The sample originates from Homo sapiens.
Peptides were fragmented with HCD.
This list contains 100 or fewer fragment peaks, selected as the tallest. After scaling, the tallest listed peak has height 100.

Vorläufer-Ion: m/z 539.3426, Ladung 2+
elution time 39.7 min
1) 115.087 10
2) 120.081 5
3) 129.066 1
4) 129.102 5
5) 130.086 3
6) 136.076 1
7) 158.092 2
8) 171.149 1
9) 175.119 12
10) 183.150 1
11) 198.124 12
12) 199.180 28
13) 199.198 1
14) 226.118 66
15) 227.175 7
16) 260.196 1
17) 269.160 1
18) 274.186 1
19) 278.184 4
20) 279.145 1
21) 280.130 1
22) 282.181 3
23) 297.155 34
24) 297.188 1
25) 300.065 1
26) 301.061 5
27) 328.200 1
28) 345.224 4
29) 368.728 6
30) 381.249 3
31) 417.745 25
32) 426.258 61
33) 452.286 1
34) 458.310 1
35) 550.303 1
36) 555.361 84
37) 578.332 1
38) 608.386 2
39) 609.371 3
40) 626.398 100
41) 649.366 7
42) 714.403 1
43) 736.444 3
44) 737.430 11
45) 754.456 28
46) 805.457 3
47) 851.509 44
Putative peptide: ILPQAPIAVR - 0.99
PTMs: none
Monoisotopic mass: 1076.6706 Da
Error: +0.0 ppm
Matched intensity: 89%
Backbone bonds with an ion: 8 of 9
From protein: Enoyl-CoA hydratase domain-containing protein 2, mitochondrial (ECHDC2, Q86YB7)
Taxon: Homo sapiens
Observed mass: 1076.671 Da
Order taken from the database: none
Peak labels: 626.398 is y6, 555.361 is y5, 226.118 is internal-PQ, 426.258 is y8 2+, 851.509 is y8, 297.155 is internal-PQA, 199.180 is a2, 754.456 is y7, 417.745 is y8-NH3 2+, 175.119 is y1, 198.124 is internal-PQ-CO, 737.430 is y7-NH3, 227.175 is b2, 278.184 is y5 2+, 345.224 is y3, 282.181 is internal-API, 609.371 is y6-NH3, 381.249 is internal-PIAV, 158.092 is y1-NH3, 578.332 is internal-PQAPIA, 274.186 is y2, 328.200 is y3-NH3, 458.310 is y4, 452.286 is b4